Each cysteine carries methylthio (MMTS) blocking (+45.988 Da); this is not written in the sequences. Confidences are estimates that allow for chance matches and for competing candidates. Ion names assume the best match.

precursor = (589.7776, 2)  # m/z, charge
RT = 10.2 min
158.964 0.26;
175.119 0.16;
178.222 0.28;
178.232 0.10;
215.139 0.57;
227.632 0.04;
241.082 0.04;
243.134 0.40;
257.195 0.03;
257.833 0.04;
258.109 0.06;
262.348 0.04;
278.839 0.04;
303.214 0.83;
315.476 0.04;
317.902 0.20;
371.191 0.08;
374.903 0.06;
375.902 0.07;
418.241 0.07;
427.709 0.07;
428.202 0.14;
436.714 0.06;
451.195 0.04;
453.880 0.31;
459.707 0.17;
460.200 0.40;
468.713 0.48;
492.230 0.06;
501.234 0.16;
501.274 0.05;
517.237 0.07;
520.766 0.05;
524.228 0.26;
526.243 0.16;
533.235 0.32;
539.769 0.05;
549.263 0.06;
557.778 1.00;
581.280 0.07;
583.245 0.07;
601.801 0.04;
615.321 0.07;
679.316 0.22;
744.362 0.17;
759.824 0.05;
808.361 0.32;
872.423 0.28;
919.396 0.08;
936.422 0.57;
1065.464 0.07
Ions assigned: 175.119 (y1 +R); 303.214 (y2 +K); 418.241 (y3 +D); 679.316 (y5 +NM[+15.9949]); 808.361 (y6 +E); 936.422 (y7 +Q); 468.713 (y7^2); 1065.464 (y8 +E); 533.235 (y8^2); 243.134 (b2 +LE); 371.191 (b3 +Q); 501.274 (y4-CH4SO); 615.321 (y5-CH4SO); 744.362 (y6-CH4SO); 872.423 (y7-CH4SO); 919.396 (y7-NH3); 436.714 (y7-CH4SO^2); 459.707 (y7-H2O^2); 460.200 (y7-NH3^2); 501.234 (y8-CH4SO^2); 524.228 (y8-H2O^2); 215.139 (a2); 557.778 (precursor-CH4SO^2); 258.109 (internal-EQ)
Ranked matches:
1. LEQENM[+15.9949]DKR	very strong
Formula: C46H79N15O19S | Theoretical neutral mass: 1177.5397 Da | Error: +0.8 ppm | Share of listed intensity explained: 73% | Cleavages seen: 7 of 8 | Protein's organism: Mus musculus | Order not fixed by the main ion series: N5-M6

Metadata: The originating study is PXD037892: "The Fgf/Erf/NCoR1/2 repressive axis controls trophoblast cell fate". Species: Mus musculus. The peptides come from proteins digested with trypsin. Method used for fragmentation: HCD.